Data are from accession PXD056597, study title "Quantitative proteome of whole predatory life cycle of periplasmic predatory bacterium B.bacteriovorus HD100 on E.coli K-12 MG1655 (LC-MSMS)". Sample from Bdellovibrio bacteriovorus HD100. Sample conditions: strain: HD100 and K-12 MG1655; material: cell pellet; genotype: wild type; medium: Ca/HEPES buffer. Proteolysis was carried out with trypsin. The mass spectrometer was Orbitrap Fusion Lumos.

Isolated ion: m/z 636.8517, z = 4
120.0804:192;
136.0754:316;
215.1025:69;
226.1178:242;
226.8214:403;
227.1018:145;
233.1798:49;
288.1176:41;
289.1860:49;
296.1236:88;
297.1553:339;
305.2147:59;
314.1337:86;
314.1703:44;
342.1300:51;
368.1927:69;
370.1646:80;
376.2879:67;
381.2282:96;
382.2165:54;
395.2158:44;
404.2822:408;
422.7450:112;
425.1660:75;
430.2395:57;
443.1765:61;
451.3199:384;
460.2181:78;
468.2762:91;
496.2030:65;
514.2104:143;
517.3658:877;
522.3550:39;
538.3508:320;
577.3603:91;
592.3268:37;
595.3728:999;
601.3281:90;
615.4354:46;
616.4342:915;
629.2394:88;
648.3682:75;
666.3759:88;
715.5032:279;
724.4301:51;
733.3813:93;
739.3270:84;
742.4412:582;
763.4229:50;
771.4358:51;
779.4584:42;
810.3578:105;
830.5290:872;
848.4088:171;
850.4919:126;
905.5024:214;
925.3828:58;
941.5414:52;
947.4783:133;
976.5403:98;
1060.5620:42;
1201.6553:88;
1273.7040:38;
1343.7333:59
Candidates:
* [+304.2071]-VIVVDPESEAPQAYFGSK[+304.2071] (secure)
Elemental formula: C104[13C]14H184N22[15N]4O35
Calculated monoisotopic mass: 2543.3769 Da
Explained intensity: 77%
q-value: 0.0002
Protein match: PLD phosphodiesterase domain-containing protein (Bd3603, Q6MHE6)
Protein's organism: Bdellovibrio bacteriovorus
Peak labels:
120.0804,F immonium
136.0754,Y immonium
215.1025,int VD
226.1178,int PQ
227.1018,int PE
288.1176,int SEA
289.1860,y3-H2O++
296.1236,int PES-H2O
297.1553,int APQ
305.2147,tag ion
314.1337,int PES
314.1703,int VVD
342.1300,int DPE
368.1927,int APQA
376.2879,a1
404.2822,b1
443.1765,int PESE
451.3199,y1
460.2181,int PQAY
514.2104,int PESEA
517.3658,b2
538.3508,y2
577.3603,y3-H2O
592.3268,y8-H2O++
595.3728,y3
601.3281,y8++
616.4342,b3
715.5032,b4
724.4301,y4-H2O
742.4412,y4
830.5290,b5
905.5024,y5
976.5403,y6
1201.6553,y8
1343.7333,b10
Looks chimeric with: [+304.2071]-YPTLALVDSTQELR [z=3] - b3 666.3759, y6 733.3813, b4 779.4584, y7 848.4088, b5 850.4919, y8 947.4783, y9 1060.5620